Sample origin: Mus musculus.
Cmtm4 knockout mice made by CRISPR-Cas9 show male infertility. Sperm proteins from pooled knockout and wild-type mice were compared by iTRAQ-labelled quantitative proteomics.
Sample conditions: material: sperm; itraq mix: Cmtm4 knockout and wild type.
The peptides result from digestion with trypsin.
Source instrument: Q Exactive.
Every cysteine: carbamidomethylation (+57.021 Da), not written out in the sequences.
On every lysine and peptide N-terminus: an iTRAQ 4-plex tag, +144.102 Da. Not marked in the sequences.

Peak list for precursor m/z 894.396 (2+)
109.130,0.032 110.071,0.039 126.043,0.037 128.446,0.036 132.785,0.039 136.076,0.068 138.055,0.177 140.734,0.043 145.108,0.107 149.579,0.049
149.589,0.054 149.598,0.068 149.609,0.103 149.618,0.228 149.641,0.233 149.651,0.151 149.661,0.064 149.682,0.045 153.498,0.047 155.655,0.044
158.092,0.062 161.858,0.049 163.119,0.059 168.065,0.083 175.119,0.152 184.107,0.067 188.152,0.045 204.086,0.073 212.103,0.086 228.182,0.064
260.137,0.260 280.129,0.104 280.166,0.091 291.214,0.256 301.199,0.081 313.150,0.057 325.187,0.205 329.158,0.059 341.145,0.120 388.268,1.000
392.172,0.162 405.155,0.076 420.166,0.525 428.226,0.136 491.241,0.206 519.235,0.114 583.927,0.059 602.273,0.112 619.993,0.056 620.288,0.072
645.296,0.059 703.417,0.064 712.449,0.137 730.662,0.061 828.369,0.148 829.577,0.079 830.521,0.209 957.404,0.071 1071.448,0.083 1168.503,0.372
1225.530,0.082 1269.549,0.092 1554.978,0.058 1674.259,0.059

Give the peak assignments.
y1 +R (175.12), y7 (828.37), y8 +E (957.40), y9 +N (1071.45), y10 +P (1168.50), y11 +T (1269.55), b1 +D (260.14), b2 +C (420.17), b3 +V (519.24), b4 +T (620.29), y1-17 (158.09), y3-17 (405.16), b4-18 (602.27), a2 (392.17), a3 (491.24), int(TPN) (313.15), int(PNE) (341.15), Y immonium (136.08), tag ion (145.11)

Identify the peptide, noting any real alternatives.
DCVTPNEYTAACSR
Probability: 99%